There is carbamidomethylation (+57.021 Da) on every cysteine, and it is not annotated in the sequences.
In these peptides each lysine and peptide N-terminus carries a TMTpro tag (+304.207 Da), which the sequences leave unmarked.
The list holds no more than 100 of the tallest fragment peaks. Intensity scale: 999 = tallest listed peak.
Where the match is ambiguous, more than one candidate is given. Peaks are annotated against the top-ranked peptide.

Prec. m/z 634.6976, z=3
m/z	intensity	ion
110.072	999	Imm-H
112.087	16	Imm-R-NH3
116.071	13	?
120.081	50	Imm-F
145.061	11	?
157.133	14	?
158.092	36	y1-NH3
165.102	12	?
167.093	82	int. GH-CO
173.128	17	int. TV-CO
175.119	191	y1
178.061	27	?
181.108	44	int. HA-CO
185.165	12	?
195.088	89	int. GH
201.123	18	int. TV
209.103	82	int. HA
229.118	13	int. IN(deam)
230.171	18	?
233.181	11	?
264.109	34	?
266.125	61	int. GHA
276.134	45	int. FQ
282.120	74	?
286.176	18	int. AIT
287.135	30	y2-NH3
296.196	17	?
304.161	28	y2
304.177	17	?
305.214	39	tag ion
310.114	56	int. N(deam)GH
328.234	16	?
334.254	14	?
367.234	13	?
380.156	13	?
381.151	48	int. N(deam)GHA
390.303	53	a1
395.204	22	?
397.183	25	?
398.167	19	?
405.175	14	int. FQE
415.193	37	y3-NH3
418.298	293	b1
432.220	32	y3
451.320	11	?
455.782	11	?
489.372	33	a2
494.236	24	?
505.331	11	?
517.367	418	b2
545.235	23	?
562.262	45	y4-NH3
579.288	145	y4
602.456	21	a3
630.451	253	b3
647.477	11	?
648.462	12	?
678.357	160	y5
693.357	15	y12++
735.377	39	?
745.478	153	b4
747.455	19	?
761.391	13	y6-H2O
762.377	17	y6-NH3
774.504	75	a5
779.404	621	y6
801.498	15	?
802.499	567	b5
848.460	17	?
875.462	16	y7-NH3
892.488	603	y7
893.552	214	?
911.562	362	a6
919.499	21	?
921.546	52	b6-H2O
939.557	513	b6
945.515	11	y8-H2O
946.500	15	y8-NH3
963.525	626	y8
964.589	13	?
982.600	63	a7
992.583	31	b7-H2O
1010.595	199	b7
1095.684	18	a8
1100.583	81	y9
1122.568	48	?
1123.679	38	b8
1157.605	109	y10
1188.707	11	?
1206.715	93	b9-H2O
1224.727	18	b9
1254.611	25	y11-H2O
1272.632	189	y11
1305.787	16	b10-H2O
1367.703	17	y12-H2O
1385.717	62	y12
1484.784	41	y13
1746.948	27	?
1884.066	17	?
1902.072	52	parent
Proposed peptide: LVIN(deam)GHAITVFQER, probability 0.99
Elemental formula: C80[13C]7H141N21[15N]2O24; Calculated mass: 1901.0695 Da; Matched intensity: 90%; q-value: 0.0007; Order not shown by the fragments: none

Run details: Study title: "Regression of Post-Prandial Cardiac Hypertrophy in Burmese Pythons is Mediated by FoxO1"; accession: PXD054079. The origin of the sample is Python bivittatus. Experimental condition: material: heart ventricle tissue; mixed: pooled feeding timepoints (TMT multiplex). The peptides come from proteins digested with trypsin. Analysis was carried out on Q Exactive HF-X. Note that fragments of known charge are reported as if singly charged.